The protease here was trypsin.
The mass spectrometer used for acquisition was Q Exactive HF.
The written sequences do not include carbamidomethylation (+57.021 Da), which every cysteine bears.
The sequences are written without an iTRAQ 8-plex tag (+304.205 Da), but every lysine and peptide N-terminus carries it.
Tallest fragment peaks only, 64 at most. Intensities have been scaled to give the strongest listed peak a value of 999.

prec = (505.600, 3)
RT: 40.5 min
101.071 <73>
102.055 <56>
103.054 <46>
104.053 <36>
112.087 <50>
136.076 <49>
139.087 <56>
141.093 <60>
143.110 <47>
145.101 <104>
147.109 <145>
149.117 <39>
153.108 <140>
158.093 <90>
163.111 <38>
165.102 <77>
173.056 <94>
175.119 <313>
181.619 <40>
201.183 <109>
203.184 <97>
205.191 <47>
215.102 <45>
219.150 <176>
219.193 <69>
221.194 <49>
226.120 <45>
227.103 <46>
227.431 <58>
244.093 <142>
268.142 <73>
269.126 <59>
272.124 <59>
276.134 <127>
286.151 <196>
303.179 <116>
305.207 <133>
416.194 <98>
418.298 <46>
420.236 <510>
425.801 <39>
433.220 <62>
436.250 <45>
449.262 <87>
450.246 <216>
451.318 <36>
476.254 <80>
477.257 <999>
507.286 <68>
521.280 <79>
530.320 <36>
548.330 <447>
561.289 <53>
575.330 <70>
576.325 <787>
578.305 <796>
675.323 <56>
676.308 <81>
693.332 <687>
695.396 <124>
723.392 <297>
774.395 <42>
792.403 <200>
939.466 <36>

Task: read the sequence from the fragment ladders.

The precursor has m/z 505.600 and charge 3+, which gives a neutral mass of 1513.778 Da.

y series, read from the C-terminus, beginning at water plus a proton (19.018):
y1 175.119: +156.101 = R
y2 303.179: +128.060 = Q
y3 450.246: +147.067 = F
y4 521.280: +71.034 = A
y5 578.305: +57.025 = G
y6 693.332: +115.027 = D
y7 792.403: +99.071 = V
y8 939.466: +147.063 = F
Taking the last y ion from MH+ leaves 575.32 = a gap (could be D + R, after taking off the terminal +304.21, in either order)

b series, read from the N-terminus, starting from a proton (1.007):
b1 420.236: +419.229 = a gap consistent with D, after taking off the terminal +304.21
b2 477.257: +57.021 = G
b3 576.325: +99.068 = V
b4 723.392: +147.067 = F

Reading, N- to C-terminus: <gap 419.229>GVFVDGAFQR (unresolved stretches are given as masses).

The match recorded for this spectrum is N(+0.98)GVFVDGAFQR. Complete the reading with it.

- (+304.21)-N(+0.98): calculated 419.232, observed 419.229
Peptide mass: 1513.783 Da (calculated).

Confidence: secure
Peaks accounted for: 101.071 -> Imm-Q | 112.087 -> Imm-R-NH3 | 158.093 -> y1-NH3 | 173.056 -> internal DG | 175.119 -> y1 | 215.102 -> internal VD | 244.093 -> internal DGA | 272.124 -> internal VDG | 276.134 -> internal FQ | 286.151 -> y2-NH3 | 303.179 -> y2 | 420.236 -> b1 | 433.220 -> y3-NH3 | 449.262 -> a2 | 450.246 -> y3 | 477.257 -> b2 | 521.280 -> y4 | 548.330 -> a3 | 561.289 -> y5-NH3 | 576.325 -> b3 | 578.305 -> y5 | 675.323 -> y6-H2O | 676.308 -> y6-NH3 | 693.332 -> y6 | 723.392 -> b4 | 774.395 -> y7-H2O | 792.403 -> y7 | 939.466 -> y8